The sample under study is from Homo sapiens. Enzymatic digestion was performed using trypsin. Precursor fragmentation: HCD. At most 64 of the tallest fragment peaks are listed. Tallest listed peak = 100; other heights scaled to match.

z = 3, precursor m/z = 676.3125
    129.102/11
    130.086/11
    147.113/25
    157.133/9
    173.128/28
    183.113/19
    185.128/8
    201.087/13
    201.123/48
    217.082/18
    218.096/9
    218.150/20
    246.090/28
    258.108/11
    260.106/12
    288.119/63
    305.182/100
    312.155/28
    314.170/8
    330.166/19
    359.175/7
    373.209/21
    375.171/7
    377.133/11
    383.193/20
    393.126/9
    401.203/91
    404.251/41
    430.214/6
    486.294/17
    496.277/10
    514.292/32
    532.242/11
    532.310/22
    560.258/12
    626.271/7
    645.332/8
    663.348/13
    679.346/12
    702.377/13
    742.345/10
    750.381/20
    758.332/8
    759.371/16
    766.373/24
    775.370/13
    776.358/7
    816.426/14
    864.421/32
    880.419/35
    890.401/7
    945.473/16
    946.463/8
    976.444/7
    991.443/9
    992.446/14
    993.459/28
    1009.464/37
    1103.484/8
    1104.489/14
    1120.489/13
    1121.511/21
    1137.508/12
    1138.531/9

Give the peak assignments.
129.102 y1-H2O, 130.086 y1-NH3, 147.113 y1, 157.133 AI-CO internal, 173.128 a2, 183.113 b2-H2O, 185.128 AI internal, 201.087 EA internal, 201.123 b2, 217.082 SE internal, 218.096 MN-CO internal, 218.150 y2, 246.090 MN internal, 258.108 QE internal, 260.106 MQ internal, 288.119 SEA internal, 305.182 y3, 312.155 b3-H2O, 314.170 EAI internal, 330.166 b3, 359.175 IMN internal, 373.209 a4, 375.171 M[Oxidation]QV internal, 377.133 MNM internal, 383.193 b4-H2O, 401.203 b4, 404.251 y4, 430.214 AIMN internal, 486.294 a5, 496.277 b5-H2O, 514.292 b5, 532.310 y5, 560.258 y10-H2O++, 626.271 y11-NH3++, 645.332 b6, 679.346 y6, 702.377 y7-CH4SO, 742.345 b7-NH3, 759.371 b7, 766.373 y7, 816.426 y8-CH4SO, 880.419 y8, 991.443 y9-H2O, 1009.464 y9, 1120.489 y10-NH3

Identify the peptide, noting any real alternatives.
ISEAIMNMQENSM[Oxidation]QVSAK - 98%

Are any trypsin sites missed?
None were missed.

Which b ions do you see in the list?
b2, b3, b4, b5, b6 and b7.

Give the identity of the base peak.
Identity of m/z 305.182: y3 - the last 3 residues (SAK), charge 1+.

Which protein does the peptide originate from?
Glypican-6 (GPC6, Q9Y625), residues 319 to 336.